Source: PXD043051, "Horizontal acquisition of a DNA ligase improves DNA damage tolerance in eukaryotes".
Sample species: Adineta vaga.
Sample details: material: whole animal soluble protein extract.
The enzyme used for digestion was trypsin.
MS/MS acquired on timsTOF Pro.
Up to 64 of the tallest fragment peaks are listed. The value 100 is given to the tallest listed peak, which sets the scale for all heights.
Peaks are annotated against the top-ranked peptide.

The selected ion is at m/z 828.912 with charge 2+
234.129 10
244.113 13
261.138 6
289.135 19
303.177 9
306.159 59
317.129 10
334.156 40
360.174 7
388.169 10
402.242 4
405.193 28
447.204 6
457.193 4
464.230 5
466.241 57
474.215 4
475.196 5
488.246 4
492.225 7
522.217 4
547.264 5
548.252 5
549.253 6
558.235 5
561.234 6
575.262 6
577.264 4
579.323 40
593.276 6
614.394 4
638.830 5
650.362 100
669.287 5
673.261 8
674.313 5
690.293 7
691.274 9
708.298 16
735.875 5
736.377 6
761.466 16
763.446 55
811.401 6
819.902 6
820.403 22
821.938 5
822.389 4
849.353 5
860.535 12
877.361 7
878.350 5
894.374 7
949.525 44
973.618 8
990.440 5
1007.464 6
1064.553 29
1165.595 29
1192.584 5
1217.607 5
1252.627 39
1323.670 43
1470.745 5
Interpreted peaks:
mz,ion
303.177,y2 +QR
466.241,y3 +Y
579.323,y4 +I
650.362,y5 +A
763.446,y6 +I
949.525,y7 +W
1064.553,y8 +D
1165.595,y9 +T
1252.627,y10 +S
1323.670,y11 +A
1470.745,y12 +F
735.875,y12++
334.156,b2 +WF
405.193,b3 +A
492.225,b4 +S
593.276,b5 +T
708.298,b6 +D
894.374,b7 +W
1007.464,b8 +I
474.215,b4-H2O
575.262,b5-H2O
690.293,b6-H2O
306.159,a2
464.230,a4
819.902,prec-H2O++
820.403,prec-NH3++
736.377,y12++ M+1
Match: WFASTDWIAIYQR (99%)
Intensity explained: 73% | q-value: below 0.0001 | Residues the ladder does not order: Q12-R13